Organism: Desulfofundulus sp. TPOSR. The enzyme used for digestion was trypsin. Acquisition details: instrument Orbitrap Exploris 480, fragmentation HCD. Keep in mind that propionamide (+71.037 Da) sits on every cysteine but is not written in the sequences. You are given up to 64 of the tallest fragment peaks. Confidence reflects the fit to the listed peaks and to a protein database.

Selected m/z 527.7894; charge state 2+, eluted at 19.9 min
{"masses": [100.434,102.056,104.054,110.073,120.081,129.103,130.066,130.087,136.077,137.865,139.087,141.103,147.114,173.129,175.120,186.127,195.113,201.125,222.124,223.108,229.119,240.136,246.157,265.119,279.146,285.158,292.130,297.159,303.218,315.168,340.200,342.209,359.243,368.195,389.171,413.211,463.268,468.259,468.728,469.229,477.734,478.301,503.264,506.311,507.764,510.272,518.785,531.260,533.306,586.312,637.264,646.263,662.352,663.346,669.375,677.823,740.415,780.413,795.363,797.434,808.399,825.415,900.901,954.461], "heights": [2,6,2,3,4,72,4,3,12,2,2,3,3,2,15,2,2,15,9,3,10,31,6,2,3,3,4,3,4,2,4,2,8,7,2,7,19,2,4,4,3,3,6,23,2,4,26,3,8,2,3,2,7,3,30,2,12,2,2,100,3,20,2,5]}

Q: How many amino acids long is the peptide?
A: Residues: 9.

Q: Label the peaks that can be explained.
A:
- 175.120: y(1) +R
- 246.157: y(2) +A
- 359.243: y(3) +L
- 506.311: y(4) +F
- 669.375: y(5) +Y
- 740.415: y(6) +A
- 797.434: y(7) +G
- 463.268: y(8)^2 +K
- 315.168: b(3) +EKG
- 780.413: y(7)-NH3
- 240.136: b(2)-H2O
- 297.159: b(3)-H2O
- 368.195: b(4)-H2O
- 531.260: b(5)-H2O
- 102.056: a(1)
- 518.785: p-H2O^2
- 292.130: internal GAY
- 120.081: imm. F
- 136.077: imm. Y

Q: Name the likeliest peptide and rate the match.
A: EKGAYFLAR
Certainty: almost certain

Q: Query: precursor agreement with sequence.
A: The calculated m/z comes out at 527.7876, for an error of +3.3 ppm.